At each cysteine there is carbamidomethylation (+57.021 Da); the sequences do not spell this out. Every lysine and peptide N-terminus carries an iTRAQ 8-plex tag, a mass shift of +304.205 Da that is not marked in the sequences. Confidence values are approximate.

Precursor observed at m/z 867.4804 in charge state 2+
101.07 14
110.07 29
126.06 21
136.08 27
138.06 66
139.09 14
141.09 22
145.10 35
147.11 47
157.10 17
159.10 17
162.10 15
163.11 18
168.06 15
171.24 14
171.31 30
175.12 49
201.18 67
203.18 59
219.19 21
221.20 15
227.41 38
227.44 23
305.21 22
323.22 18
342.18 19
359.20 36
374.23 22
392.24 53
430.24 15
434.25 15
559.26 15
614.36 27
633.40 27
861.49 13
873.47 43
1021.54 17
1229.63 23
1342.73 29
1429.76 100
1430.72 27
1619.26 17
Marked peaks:
ion	m/z
y1	175.12
y3	359.20
y4	430.24
y6	614.36
y8	873.47
y11	1229.63
y12	1342.73
b1	392.24
b3	633.40
b5	861.49
b6	1021.54
y3-NH3	342.18
imm(Q)	101.07
Best candidate: SLQIDCVAIAPSR 99%
Mods: only the fixed ones
Calculated monoisotopic mass: 1732.9449 Da
Precursor mass error: +0.8 ppm
Share of listed intensity explained: 30%
Backbone bonds with an ion: 9 of 12
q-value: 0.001

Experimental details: The analysed material came from Capra hircus. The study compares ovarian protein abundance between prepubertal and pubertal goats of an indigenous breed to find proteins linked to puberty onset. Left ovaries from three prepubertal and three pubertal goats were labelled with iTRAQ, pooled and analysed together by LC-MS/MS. Sample conditions: strain: Anhui white goat; material: ovary; itraq mix: prepubertal and pubertal ovaries. The peptides come from proteins digested with trypsin. Recorded on Q Exactive HF.